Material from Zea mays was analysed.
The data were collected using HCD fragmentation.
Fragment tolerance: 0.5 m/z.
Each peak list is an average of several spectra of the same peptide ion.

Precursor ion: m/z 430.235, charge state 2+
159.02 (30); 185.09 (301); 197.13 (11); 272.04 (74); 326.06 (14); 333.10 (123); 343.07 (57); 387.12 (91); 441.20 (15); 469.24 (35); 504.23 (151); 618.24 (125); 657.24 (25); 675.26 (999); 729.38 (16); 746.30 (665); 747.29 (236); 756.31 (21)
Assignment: LAGDVAGTR [99%]
Formula: C35H62N12O13
Intensity explained: 85%
Residues whose order the peaks leave open: D4-A6, G7-R9
Marked peaks: 185.09 -> b2; 333.10 -> y3; 387.12 -> y4-NH3; 618.24 -> y6; 675.26 -> y7; 746.30 -> y8; 747.29 -> y8 iso1